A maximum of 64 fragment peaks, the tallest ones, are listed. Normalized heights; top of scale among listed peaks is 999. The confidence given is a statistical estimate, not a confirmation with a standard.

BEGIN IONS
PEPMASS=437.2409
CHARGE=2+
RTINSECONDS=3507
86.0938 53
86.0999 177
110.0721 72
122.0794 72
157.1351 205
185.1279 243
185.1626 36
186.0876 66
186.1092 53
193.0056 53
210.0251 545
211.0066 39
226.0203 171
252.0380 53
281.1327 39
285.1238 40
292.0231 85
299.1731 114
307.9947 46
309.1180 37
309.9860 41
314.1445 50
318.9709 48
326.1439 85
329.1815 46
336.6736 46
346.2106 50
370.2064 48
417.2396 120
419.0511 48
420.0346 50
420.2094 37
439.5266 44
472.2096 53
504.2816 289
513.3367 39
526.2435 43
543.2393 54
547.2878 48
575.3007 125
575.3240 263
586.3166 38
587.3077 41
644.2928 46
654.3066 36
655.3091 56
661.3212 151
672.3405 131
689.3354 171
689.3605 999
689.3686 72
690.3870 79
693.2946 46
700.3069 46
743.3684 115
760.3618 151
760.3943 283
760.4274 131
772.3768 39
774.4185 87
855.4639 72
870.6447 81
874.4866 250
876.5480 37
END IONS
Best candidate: LANASAQAK
Confidence in the match: 0.75
Close rivals: IANASAQAK 0.20
Leucine and isoleucine cannot be told apart here.
Neutral mass: 872.467 Da
Assigned peaks (first sequence): {"86.09": "imm L/I", "157.14": "a2+", "185.13": "b2+", "186.09": "internal AN", "299.17": "b3+", "329.18": "y3-NH3+", "336.67": "y7-NH3++", "346.21": "y3+", "370.21": "b4+", "417.24": "y4+", "504.28": "y5+", "575.32": "y6+", "672.34": "y7-NH3+", "689.36": "y7+", "743.37": "y8-NH3+", "760.39": "y8+"}

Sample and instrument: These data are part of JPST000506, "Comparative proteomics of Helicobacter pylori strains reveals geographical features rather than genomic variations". Sample conditions: organism: Helicobacter pylori. For digestion, trypsin was used.